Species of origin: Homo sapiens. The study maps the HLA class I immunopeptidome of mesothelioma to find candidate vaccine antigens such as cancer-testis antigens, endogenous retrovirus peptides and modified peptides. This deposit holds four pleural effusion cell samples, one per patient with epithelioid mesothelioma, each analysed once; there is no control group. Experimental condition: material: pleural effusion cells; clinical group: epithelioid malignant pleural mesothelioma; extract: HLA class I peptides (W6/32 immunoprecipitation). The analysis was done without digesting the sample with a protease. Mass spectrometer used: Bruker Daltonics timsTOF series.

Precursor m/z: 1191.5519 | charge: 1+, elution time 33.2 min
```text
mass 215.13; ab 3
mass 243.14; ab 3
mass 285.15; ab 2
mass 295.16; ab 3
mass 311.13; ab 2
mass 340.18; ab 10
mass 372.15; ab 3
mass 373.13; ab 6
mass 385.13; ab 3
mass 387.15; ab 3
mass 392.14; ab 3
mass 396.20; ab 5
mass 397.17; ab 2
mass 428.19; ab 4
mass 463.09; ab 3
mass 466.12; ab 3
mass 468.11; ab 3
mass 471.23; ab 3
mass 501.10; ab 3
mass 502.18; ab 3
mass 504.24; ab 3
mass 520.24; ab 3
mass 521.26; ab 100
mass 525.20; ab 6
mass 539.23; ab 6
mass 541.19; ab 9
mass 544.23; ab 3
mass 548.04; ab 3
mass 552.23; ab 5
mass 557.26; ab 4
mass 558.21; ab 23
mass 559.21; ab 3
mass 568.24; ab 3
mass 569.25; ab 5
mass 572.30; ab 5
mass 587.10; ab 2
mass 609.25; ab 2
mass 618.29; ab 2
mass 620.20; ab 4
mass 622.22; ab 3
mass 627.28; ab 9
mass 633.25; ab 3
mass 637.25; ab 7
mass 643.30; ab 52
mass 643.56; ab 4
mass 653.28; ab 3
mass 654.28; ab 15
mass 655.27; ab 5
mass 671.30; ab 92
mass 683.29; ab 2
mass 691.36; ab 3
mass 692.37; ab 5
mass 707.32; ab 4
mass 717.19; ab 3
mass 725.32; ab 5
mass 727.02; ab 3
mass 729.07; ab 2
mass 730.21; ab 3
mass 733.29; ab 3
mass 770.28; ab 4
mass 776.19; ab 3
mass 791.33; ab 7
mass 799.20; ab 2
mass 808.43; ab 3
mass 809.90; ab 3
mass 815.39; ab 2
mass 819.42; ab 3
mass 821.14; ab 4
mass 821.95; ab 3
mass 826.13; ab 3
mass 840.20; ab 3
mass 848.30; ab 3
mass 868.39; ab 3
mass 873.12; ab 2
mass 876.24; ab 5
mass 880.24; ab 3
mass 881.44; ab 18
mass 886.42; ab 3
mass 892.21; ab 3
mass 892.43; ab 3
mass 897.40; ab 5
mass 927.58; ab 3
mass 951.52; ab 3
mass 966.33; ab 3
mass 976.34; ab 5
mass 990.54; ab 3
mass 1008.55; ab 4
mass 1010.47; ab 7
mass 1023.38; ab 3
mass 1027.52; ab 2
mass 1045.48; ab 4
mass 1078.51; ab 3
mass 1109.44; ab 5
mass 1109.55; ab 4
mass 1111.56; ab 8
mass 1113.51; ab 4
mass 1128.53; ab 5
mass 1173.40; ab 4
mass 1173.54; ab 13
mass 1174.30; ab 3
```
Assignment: NEEQGIPLEY (prob. 99%)
Modified residues: none | Calculated monoisotopic mass: 1190.5455 Da | Error: -0.8 ppm | Cleavages seen: 6 of 9 | Species: Homo sapiens
Ion assignments:
521.26	y4
671.30	b6
643.30	a6
558.21	b5
881.44	b8
654.28	b6-NH3
1173.54	precursor-H2O
340.18	internal PLE
541.19	b5-NH3
1010.47	b9
373.13	b3
819.42	y7
243.14	internal LE
387.15	internal EEQ
653.28	b6-H2O
691.36	y6
559.21	b5 M+1
311.13	y2